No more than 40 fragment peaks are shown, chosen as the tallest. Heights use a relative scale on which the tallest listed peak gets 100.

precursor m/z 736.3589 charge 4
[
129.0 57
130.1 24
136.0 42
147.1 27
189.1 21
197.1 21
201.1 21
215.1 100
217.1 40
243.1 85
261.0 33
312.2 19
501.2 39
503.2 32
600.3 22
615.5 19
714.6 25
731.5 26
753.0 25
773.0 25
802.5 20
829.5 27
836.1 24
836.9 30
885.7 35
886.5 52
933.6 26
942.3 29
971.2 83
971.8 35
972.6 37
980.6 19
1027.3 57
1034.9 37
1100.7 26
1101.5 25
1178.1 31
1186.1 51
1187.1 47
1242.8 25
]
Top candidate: LESELGNMQGLVEDFKNKYEDEINK
Estimated probability: 0.99
Modifications: none; Elemental formula: C127H200N32O46S; Precursor error: +1.7 ppm; Explained intensity: 53%; Cleavages seen: 12 of 24; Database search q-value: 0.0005; Protein: Keratin, type II cytoskeletal 8 (krt8.L, A0A974DRN8); Residues: 169-193; Order not shown by the fragments: L1-E2, S3-E4, G6-N7, V12-D14, F15-D21, E22-I23
Assignments: 129.0 (y1-H2O); 136.0 (Imm-Y); 147.1 (y1); 215.1 (a2); 243.1 (b2); 261.0 (y2); 312.2 (b3-H2O); 503.2 (y4); 600.3 (y5-H2O); 714.6 (y11++); 885.7 (y14++); 933.6 (y15-H2O++); 942.3 (y15++); 971.2 (y16++); 1034.9 (y17++); 1100.7 (y18++); 1186.1 (y20++); 1242.8 (y21++)

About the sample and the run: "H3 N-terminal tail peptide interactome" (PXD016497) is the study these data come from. The sample originates from Xenopus laevis. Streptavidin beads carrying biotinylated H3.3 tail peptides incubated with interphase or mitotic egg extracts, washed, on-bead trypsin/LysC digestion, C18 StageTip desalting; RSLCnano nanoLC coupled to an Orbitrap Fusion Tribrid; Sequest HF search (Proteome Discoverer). The sample: material: egg extract; extract: biotinylated H3.3 N-terminal tail peptide pull-down, streptavidin beads. Digested with trypsin. Fragmentation was done with HCD. Fragment m/z values are accurate only to about 0.5.